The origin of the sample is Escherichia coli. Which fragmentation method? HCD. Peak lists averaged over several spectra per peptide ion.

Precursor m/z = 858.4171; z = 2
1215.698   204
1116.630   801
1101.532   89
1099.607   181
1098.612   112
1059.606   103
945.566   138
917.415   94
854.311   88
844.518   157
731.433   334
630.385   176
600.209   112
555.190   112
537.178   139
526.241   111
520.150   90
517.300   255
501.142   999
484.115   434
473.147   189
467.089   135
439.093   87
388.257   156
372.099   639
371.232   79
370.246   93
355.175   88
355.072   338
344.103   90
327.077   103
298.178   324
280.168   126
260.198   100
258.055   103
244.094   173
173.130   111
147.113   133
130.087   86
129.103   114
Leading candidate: C[Pyro-carbamidomethyl]NNEVGNTLTLEQLK, probability 99%
Theoretical neutral mass: 1714.8196 Da | Share of listed intensity explained: 80% | Bond coverage: 13 of 14 | From protein: NAD-dependent dihydropyrimidine dehydrogenase subunit PreT (preT, P76440) | Taxon: Escherichia coli | Stretches of unproven order: C1-N2
What each peak is: 501.142 b4, 1116.630 y10, 372.099 b3, 484.115 b4-17, 355.072 b3-17, 731.433 y6, 517.300 y4, 1215.698 y11, 473.147 a4, 1099.607 y10-17, 630.385 y5, 244.094 int(NE), 844.518 y7, 388.257 y3, 945.566 y8, 147.113 y1, 129.103 y1-18, 1098.612 y10-18, 600.209 b5, 1059.606 y9, 258.055 b2, 260.198 y2, 370.246 y3-18, 344.103 a3, 854.311 b8-18, 130.087 y1-17, 371.232 y3-17